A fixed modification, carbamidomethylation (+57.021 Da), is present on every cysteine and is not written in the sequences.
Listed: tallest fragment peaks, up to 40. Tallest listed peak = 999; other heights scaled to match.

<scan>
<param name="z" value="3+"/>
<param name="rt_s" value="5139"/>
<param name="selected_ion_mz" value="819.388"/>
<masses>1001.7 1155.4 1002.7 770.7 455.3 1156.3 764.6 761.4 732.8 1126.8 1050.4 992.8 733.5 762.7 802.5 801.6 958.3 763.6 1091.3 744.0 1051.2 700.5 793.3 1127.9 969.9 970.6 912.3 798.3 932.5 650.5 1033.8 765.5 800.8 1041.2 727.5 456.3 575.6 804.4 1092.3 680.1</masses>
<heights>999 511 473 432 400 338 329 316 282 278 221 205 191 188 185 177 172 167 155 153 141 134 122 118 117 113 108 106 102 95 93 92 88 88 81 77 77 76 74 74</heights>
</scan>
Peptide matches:
1. GM[Oxidation]ADQDGLKPTIDKPSEDSPPLE, 99%
Molecular formula: C103H166N26O41S; Theoretical neutral mass: 2455.1425 Da; Share of listed intensity explained: 59%; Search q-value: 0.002; Neutral mass: 2455.142 Da; Cleavage: one end was not made by the enzyme
Marked peaks: 455.3 y4 | 456.3 y4+i | 680.1 b13^2 | 700.5 b20^3 | 732.8 b21^3 | 744.0 b14^2 | 762.7 y14^2 | 770.7 b22^3 | 800.8 y22^3 | 804.4 b8 | 912.3 y17^2 | 932.5 b9 | 958.3 b18^2 | 969.9 y18^2 | 970.6 y9 | 1001.7 b19^2 | 1033.8 y19^2 | 1050.4 b20^2 | 1091.3 y20^2 | 1126.8 y21^2 | 1155.4 b22^2

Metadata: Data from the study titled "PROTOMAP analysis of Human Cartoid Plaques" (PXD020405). Source organism: Homo sapiens. 100 µg protein extract separated on 10% SDS-PAGE; each lane cut into 22 bands, in-gel trypsin digestion; label-free LC-MS/MS on LTQ or LTQ Orbitrap Velos. Sample conditions: material: carotid atherosclerotic plaque tissue; clinical group: carotid atherosclerosis; method: SDS-PAGE in-gel tryptic digest, label-free LC-MS/MS; fraction: gel band 7. The proteins had been digested by trypsin. Acquired with CID fragmentation. The fragment scans are low resolution (about ±0.5 m/z).